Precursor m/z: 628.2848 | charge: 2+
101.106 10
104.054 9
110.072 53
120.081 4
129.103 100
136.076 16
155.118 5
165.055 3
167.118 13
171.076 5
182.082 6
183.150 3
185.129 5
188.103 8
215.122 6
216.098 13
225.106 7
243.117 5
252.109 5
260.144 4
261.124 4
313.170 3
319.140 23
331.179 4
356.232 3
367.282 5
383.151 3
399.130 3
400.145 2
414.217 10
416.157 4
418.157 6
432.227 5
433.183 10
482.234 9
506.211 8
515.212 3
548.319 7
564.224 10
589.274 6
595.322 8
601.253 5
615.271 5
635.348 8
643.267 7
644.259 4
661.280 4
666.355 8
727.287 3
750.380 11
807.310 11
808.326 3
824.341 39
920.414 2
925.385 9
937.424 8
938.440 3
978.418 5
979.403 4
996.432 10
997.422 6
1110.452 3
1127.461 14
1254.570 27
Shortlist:
* KMATPYMNHY (0.99)
Mods: none
Chemical formula: C56H82N14O15S2
Intensity explained: 50%
Protein match: Zinc finger protein 280C (ZNF280C, Q8ND82)
Precursor neutral mass: 1254.555 Da
Peak assignments: 182.082 = y1, 319.140 = y2, 433.183 = y3, 564.224 = y4, 727.287 = y5, 824.341 = y6, 925.385 = y7, 996.432 = y8, 1127.461 = y9, 260.144 = b2, 331.179 = b3, 432.227 = b4, 937.424 = b8, 416.157 = y3-NH3, 807.310 = y6-NH3, 978.418 = y8-H2O, 979.403 = y8-NH3, 1110.452 = y9-NH3, 243.117 = b2-NH3, 313.170 = b3-H2O, 414.217 = b4-H2O, 920.414 = b8-NH3, 101.106 = a1, 252.109 = internal NH, 261.124 = internal PY, 383.151 = internal MNH, 506.211 = internal PYMN, 643.267 = internal PYMNH, 104.054 = M immonium, 110.072 = H immonium, 136.076 = Y immonium

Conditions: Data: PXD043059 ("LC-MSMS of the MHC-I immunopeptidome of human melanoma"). Sample source (organism): Homo sapiens. The experiment did not involve protease digestion of the sample. The measurements were made on orbitrap.